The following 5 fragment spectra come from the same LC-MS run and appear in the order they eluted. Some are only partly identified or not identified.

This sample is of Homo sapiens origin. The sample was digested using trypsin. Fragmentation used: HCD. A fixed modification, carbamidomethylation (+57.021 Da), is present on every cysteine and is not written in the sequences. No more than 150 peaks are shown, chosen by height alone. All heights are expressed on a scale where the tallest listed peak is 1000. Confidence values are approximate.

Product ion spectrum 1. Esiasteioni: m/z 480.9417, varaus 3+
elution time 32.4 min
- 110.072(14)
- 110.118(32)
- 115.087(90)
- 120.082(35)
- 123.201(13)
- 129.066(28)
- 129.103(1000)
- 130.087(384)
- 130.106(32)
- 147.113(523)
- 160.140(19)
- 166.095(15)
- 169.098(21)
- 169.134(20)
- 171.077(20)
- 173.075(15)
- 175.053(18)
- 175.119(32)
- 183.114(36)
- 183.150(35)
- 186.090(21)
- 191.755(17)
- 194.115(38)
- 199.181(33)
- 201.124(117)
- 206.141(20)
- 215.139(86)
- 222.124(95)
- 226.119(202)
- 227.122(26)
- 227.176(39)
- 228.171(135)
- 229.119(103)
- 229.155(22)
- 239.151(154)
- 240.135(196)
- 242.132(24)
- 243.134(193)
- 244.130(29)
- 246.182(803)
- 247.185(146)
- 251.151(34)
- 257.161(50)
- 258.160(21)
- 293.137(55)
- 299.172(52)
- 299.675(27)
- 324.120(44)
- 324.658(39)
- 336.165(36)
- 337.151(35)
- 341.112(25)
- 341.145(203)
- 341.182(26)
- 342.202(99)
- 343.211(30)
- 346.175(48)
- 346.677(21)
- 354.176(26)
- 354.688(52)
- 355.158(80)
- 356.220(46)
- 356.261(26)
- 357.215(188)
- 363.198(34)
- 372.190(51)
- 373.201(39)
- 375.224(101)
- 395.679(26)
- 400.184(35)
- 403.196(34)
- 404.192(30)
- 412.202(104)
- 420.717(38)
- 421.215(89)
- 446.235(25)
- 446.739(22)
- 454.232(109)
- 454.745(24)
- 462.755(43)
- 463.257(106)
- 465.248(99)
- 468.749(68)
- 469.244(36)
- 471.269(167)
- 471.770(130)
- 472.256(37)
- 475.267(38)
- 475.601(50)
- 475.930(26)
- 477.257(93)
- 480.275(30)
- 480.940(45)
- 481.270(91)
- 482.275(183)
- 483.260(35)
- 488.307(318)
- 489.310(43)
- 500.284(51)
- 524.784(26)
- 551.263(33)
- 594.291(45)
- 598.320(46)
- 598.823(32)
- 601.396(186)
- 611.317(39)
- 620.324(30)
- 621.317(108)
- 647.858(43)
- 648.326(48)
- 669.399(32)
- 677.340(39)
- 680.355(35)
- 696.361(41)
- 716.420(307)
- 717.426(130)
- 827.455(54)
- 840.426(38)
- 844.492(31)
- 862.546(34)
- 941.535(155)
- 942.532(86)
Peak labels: y1 +K 147.113, y2 +V 246.182, y3 +E 375.224, y4 +L 488.307, y5 +I 601.396, y6 +D 716.420, y8 +PQ 941.535, y8++ 471.269, b2 +KQ 257.161, b4 +KD 500.284, b5++ +P 299.172, b6++ +Q 363.198, b7 +D 840.426, b7++ 420.717, b8++ +I 477.257, b10++ +LE 598.320, b11++ +V 647.858, y1-H2O 129.103, y1-NH3 130.087, y2-H2O 228.171, y2-NH3 229.155, y3-H2O 357.215, y7-NH3 827.455, y8-NH3++ 462.755, b2-H2O 239.151, b2-NH3 240.135, b4-NH3 483.260, b4-NH3++ 242.132, b6-NH3++ 354.688, b7-NH3++ 412.202, b8-NH3++ 468.749, precursor-NH3+++ 475.267, precursor+++ 480.940, int. IL-CO 199.181, int. DI-CO 201.124, int. LE-CO 215.139, int. PQ 226.119, int. IL 227.176, int. DI 229.119, int. LE 243.134, int. KD 244.130, int. DPQ 341.145, int. KDP 341.182, int. DIL 342.202, int. ILE 356.220, int. QKD 372.190, int. PQDI 454.232, int. QKDP 469.244, int. PQDILE 696.361, y1-H2O isotope 130.106, int. PQ isotope 227.122, y2 isotope 247.185, b5++ isotope 299.675, y8++ isotope 471.770, precursor-NH3+++ isotope 475.601, y4 isotope 489.310, b10++ isotope 598.823, y6 isotope 717.426, y8 isotope 942.532
Match: KQKDPQDILEVK
Probability: 98%
PTMs: none
Calculated monoisotopic mass: 1439.7984 Da
Intensity explained: 75%
Taxon: Homo sapiens

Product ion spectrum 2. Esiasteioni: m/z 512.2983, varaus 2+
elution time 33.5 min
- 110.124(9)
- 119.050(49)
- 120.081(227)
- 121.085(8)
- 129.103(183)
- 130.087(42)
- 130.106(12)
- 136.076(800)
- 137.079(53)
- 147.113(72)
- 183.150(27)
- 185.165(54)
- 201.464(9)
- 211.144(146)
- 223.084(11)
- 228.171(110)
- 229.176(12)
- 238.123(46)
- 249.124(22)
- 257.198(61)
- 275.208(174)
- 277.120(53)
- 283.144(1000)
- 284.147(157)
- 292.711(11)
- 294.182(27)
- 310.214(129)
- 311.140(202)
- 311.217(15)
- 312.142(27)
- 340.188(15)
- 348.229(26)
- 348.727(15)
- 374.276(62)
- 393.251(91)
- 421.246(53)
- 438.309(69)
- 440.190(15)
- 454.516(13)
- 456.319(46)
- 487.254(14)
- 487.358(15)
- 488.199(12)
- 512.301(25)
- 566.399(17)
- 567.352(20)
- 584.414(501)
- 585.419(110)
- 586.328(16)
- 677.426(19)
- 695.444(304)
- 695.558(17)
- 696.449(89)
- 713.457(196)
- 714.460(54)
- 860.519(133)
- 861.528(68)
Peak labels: y1 +K 147.113, y2 +K 275.208, y3 +V 374.276, y4 +L 487.358, y5 +P 584.414, y5++ 292.711, y6 +E 713.457, y7 +F 860.519, b2 +YF 311.140, y1-H2O 129.103, y1-NH3 130.087, y2-H2O 257.198, y6-H2O 695.444, y6-H2O++ 348.229, a2 283.144, precursor++ 512.301, int. PL-CO 183.150, int. PL 211.144, int. VK 228.171, int. FE-CO 249.124, int. FE 277.120, int. PLV 310.214, int. EPL 340.188, int. PLVK 438.309, int. FEPL 487.254, imm F 120.081, imm Y 136.076, imm F isotope 121.085, y1-H2O isotope 130.106, imm Y isotope 137.079, int. VK isotope 229.176, a2 isotope 284.147, int. PLV isotope 311.217, b2 isotope 312.142, y6-H2O++ isotope 348.727, y5 isotope 585.419, y6-H2O isotope 696.449, y6 isotope 714.460, y7 isotope 861.528
Match: YFEPLVKK
Probability: 99%
PTMs: none
Calculated monoisotopic mass: 1022.5801 Da
Intensity explained: 91%
Taxon: Homo sapiens

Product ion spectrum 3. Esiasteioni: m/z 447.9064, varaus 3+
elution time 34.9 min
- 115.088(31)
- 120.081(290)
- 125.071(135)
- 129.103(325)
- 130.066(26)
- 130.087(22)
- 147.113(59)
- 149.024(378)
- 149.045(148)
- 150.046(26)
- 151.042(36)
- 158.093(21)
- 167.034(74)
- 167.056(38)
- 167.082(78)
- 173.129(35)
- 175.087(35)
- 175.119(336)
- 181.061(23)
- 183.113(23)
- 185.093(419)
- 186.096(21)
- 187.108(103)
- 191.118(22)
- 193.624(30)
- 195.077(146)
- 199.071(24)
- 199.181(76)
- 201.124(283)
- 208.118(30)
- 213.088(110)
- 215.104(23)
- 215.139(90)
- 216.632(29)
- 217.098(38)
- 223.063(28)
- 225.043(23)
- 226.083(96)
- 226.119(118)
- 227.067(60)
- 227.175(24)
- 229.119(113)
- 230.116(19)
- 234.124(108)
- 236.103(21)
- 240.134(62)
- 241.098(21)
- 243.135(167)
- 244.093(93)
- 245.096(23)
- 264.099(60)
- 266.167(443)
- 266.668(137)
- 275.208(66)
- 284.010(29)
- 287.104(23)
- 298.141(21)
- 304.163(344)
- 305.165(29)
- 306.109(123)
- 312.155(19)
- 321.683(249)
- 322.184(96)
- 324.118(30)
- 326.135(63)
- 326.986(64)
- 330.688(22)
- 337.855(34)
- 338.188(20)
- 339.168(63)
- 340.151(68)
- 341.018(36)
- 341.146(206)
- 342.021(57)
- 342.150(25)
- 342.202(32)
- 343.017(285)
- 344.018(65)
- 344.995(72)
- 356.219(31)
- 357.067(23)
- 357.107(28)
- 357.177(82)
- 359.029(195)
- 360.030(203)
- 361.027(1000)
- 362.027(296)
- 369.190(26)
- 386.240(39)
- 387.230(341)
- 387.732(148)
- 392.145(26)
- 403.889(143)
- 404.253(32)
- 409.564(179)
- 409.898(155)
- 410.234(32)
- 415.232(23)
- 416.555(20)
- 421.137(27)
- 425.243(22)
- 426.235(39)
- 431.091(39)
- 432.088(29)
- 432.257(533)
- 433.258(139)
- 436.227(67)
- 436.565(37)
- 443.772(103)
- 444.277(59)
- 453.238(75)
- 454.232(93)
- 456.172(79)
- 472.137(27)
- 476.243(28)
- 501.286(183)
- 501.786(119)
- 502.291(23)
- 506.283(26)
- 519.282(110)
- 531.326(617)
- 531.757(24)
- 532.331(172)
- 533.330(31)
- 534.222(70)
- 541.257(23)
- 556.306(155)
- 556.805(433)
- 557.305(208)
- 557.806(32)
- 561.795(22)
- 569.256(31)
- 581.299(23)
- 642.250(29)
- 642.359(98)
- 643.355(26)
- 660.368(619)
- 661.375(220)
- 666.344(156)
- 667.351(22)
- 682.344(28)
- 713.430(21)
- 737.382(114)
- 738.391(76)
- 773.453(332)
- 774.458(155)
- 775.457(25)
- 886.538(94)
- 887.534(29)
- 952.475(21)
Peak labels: y1 +R 175.119, y2 +E 304.163, y3 +K 432.257, y3++ 216.632, y4 +V 531.326, y4++ 266.167, y5 +E 660.368, y5++ 330.688, y6 +L 773.453, y6++ 387.230, y7 +I 886.538, y7++ 443.772, y8++ +D 501.286, y10+++ +PQ 409.564, b2 +DP 213.088, b3 +Q 341.146, b4 +D 456.172, b5 +I 569.256, b6 +L 682.344, y1-NH3 158.093, y3-NH3 415.232, y3-NH3++ 208.118, y5-H2O 642.359, y5-H2O++ 321.683, y9-H2O++ 556.306, y9-NH3++ 556.805, b2-H2O 195.077, b3-NH3 324.118, a2 185.093, int. IL-CO 199.181, int. DI-CO 201.124, int. LE-CO 215.139, int. PQ 226.119, int. IL 227.175, int. DI 229.119, int. LE 243.135, int. QD 244.093, int. DIL 342.202, int. ILE 356.219, int. QDI 357.177, int. PQDI 454.232, a2 isotope 186.096, int. QD isotope 245.096, y4++ isotope 266.668, y2 isotope 305.165, y5-H2O++ isotope 322.184, b3 isotope 342.150, y6++ isotope 387.732, y10+++ isotope 409.898, y10+++ 2nd isotope 410.234, y3 isotope 433.258, y7++ isotope 444.277, y8++ isotope 501.786, y8++ 2nd isotope 502.291, y4 isotope 532.331, y4 2nd isotope 533.330, y9-NH3++ isotope 557.305, y9-NH3++ 2nd isotope 557.806, y5 isotope 661.375, y6 isotope 774.458, y6 2nd isotope 775.457, y7 isotope 887.534
Match: DPQDILEVKER
Probability: 99%
PTMs: none
Calculated monoisotopic mass: 1340.6936 Da
Intensity explained: 58%
Taxon: Homo sapiens

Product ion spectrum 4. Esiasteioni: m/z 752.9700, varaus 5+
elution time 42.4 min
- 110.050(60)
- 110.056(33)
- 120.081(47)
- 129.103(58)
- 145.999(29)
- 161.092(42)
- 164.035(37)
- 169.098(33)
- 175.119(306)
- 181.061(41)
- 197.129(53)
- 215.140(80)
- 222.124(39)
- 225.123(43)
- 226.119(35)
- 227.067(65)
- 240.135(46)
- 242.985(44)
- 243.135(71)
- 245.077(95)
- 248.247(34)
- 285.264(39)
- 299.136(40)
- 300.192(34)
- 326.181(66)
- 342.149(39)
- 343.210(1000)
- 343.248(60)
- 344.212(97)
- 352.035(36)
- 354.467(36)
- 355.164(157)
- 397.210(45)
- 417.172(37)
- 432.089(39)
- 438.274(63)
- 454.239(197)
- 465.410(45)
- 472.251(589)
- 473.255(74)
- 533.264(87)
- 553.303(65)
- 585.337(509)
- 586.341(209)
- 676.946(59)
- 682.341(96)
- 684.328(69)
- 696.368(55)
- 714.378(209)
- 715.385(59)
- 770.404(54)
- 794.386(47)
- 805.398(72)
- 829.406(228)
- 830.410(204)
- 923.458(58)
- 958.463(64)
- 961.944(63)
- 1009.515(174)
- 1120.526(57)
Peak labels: y1 +R 175.119, y3 +PA 343.210, y4 +E 472.251, y5 +L 585.337, y6 +E 714.378, y7 +D 829.406, y3-NH3 326.181, y4-H2O 454.239, y6-H2O 696.368, b2-H2O 240.135, b3-H2O 355.164, int. PA 169.098, int. LE-CO 215.140, int. LE-H2O 225.123, int. PQ 226.119, int. ED-H2O 227.067, int. LE 243.135, int. ED 245.077, imm F 120.081, y3 isotope 344.212, y4 isotope 473.255, y5 isotope 586.341, y6 isotope 715.385, y7 isotope 830.410
Match: Q(deam)KDPQDILEVKERVEKNTMFSSQAEDELEPAR
Probability: 25%
Other candidates: QKDPQDILEVKERVEKN(deam)TMFSSQAEDELEPAR [10%]; QKDPQDILEVKERVEKNTMFSSQAEDELEPAR selected as M+1 [10%]; QKDPQDILEVKERVEKNTMFSSQ(deam)AEDELEPAR [10%]

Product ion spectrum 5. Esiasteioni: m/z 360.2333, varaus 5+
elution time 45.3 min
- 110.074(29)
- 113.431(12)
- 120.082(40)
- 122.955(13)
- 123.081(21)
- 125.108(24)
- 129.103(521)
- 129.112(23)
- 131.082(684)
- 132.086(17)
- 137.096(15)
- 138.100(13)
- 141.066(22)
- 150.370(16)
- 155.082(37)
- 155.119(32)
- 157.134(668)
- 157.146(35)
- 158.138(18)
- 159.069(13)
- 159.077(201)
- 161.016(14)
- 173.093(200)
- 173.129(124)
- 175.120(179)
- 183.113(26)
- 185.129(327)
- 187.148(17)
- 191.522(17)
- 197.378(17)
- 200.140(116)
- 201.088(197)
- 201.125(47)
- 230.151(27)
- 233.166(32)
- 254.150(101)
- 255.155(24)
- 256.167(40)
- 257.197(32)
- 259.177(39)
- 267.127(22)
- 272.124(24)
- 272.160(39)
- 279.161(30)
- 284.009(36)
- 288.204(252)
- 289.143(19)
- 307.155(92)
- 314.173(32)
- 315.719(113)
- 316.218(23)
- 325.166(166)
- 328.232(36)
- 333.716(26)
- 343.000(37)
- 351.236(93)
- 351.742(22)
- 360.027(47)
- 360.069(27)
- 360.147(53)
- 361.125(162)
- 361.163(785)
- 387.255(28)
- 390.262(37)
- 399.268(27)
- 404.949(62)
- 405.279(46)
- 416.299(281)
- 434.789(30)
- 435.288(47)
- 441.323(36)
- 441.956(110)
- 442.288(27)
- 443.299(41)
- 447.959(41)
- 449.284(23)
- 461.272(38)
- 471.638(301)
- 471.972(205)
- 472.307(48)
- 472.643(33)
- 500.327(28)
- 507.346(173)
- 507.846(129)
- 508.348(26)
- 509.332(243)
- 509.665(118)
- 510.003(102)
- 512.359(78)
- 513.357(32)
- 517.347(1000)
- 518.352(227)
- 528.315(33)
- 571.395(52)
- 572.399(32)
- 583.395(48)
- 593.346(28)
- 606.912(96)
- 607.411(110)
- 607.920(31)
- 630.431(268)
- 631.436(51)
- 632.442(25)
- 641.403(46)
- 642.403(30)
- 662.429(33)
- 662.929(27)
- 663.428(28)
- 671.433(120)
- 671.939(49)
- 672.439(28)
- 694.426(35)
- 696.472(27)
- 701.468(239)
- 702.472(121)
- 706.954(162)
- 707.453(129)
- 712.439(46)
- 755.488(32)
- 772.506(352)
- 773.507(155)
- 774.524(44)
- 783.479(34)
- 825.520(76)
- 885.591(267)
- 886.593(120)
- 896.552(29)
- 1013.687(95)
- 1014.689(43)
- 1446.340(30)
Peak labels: y1 +R 175.120, y2 +L 288.204, y3 +K 416.299, y4 +T 517.347, y4++ 259.177, y5 +I 630.431, y5++ 315.719, y6 +A 701.468, y6++ 351.236, y7 +A 772.506, y8 +L 885.591, y8++ 443.299, y9 +K 1013.687, y9++ 507.346, y10++ +K 571.395, y11++ +A 606.912, y11+++ 404.949, y12++ +E 671.433, y12+++ 447.959, y13++ +A 706.954, y13+++ 471.638, y14+++ +L 509.332, b2 +LS 201.125, b3 +A 272.160, y3-NH3 399.268, y3-NH3++ 200.140, y8-NH3++ 434.789, y12-H2O++ 662.429, b2-H2O 183.113, b3-H2O 254.150, a2 173.129, int. SA-CO 131.082, int. SA-H2O 141.066, int. AL-CO 157.134, int. SA 159.077, int. AE-CO 173.093, int. AL 185.129, int. AE 201.088, int. TK 230.151, int. ALA 256.167, int. KK 257.197, int. AEA 272.124, int. LAE 314.173, int. AKKL 441.323, imm R 129.112, int. SA-CO isotope 132.086, int. AL-CO isotope 158.138, b3-H2O isotope 255.155, y5++ isotope 316.218, y11+++ isotope 405.279, y13+++ isotope 471.972, y13+++ 2nd isotope 472.307, y13+++ 3rd isotope 472.643, y9++ isotope 507.846, y9++ 2nd isotope 508.348, y14+++ isotope 509.665, y14+++ 2nd isotope 510.003, y4 isotope 518.352, y11++ isotope 607.411, y5 isotope 631.436, y5 2nd isotope 632.442, y12-H2O++ isotope 662.929, y12-H2O++ 2nd isotope 663.428, y12++ isotope 671.939, y12++ 2nd isotope 672.439, y6 isotope 702.472, y13++ isotope 707.453, y7 isotope 773.507, y8 isotope 886.593, y9 isotope 1014.689
Match: LSALAEAKKLAAITKLR
Probability: 99%
PTMs: none
Calculated monoisotopic mass: 1796.1248 Da
Intensity explained: 73%
Taxon: Homo sapiens